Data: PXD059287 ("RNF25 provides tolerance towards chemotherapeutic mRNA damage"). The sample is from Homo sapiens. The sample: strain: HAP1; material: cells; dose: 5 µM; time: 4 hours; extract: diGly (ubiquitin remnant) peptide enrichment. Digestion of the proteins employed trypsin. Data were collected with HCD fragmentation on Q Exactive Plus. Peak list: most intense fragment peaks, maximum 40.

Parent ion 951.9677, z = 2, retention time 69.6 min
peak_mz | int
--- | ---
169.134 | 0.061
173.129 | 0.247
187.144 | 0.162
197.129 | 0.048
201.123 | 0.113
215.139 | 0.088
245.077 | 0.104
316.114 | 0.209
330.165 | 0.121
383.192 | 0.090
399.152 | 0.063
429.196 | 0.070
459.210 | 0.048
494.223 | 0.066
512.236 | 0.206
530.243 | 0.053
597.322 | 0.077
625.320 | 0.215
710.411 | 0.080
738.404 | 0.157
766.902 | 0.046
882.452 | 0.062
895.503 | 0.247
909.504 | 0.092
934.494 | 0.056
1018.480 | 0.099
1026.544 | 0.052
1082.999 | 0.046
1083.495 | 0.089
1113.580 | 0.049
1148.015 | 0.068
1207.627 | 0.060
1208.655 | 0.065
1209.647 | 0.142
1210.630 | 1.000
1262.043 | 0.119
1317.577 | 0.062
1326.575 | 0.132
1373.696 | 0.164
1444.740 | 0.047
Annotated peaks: 895.503 = y8; 1026.544 = y9; 1113.580 = y10; 1210.630 = y11; 1373.696 = y12; 1444.740 = y13; 215.139 = b2; 330.165 = b3; 459.210 = b4; 530.243 = b5; 197.129 = b2-H2O; 512.236 = b5-H2O; 187.144 = a2; 245.077 = internal-DE; 316.114 = internal-DEA; 429.196 = internal-IDEA
Leading candidate: TIDEAYPSMPVGITGWR(+10)
Match confidence: 99%
Modifications: a heavy SILAC label on R17
Molecular formula: C79[13C]6H129N17[15N]4O26S
Monoisotopic mass: 1901.9221 Da
Intensity explained: 54%
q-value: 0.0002
Protein match: Translation initiation factor IF-2, mitochondrial (MTIF2, P46199)
Organism: Homo sapiens
Precursor neutral mass: 1901.921 Da
Order not fixed by the main ion series: T1-I2, P10-R17